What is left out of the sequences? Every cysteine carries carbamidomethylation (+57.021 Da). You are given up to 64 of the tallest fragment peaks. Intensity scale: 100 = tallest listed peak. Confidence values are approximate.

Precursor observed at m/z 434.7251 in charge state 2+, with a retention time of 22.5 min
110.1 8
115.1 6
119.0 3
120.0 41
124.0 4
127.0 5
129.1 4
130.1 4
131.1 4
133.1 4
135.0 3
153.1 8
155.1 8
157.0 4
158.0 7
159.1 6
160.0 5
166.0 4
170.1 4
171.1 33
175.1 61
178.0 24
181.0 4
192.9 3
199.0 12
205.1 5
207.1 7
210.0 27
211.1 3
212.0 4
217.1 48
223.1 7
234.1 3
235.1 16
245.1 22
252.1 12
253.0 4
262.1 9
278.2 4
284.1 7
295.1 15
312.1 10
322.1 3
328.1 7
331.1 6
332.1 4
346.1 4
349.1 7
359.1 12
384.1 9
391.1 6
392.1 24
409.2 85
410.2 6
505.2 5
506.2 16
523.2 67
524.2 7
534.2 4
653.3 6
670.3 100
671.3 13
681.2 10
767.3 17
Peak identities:
y1 +R	175.1
y2 +H	312.1
y3 +P	409.2
y4 +N	523.2
y4 2+	262.1
y5 +F	670.3
y6 +P	767.3
y6 2+	384.1
b2 +TP	199.0
b3 +F	346.1
y1-H2O	157.0
y1-NH3	158.0
y2-NH3	295.1
y3-H2O	391.1
y3-NH3	392.1
y4-H2O	505.2
y4-NH3	506.2
y5-NH3	653.3
b2-H2O	181.0
b3-H2O	328.1
a2	171.1
imm. H	110.1
imm. F	120.0
y3 13C	410.2
y4 13C	524.2
y5 13C	671.3
Sequence: TPFNPHR
Estimated probability: 99%
Chemical formula: C39H57N13O10; Calculated monoisotopic mass: 867.4351 Da; Mass error: +0.6 ppm; Intensity explained: 65%; Backbone bonds with an ion: 6 of 6; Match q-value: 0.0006

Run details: Cleavage enzyme: trypsin. Fragmentation by HCD. MS2 resolution: low (0.5 m/z tolerance).